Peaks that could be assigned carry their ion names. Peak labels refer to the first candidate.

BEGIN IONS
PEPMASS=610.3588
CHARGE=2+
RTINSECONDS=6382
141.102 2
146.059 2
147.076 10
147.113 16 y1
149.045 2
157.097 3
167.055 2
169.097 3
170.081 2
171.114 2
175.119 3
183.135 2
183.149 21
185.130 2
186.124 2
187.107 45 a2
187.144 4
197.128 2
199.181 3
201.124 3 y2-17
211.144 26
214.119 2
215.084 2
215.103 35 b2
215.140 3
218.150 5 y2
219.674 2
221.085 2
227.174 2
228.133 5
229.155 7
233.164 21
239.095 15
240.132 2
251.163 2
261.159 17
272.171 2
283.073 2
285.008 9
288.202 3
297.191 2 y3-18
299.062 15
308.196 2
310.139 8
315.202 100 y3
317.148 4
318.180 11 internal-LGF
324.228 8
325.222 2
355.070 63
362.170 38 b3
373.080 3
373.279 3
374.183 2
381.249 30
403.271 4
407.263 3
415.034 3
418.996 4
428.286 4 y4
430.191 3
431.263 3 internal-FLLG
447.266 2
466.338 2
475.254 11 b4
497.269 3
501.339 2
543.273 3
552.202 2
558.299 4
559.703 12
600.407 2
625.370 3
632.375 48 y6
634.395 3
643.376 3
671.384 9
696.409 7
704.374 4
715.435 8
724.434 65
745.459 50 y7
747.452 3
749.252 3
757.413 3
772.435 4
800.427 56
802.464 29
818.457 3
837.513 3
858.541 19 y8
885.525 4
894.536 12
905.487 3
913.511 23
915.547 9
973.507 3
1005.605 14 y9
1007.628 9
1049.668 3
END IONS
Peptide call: N[Deamidated]VFLLGFIPAK 99%
Calculated mass: 1218.7012 Da; Species: Homo sapiens; Order taken from the database: N1-V2, G6-F7

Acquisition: The sample was sourced from Homo sapiens. The peptides result from digestion with trypsin. Acquired with HCD fragmentation.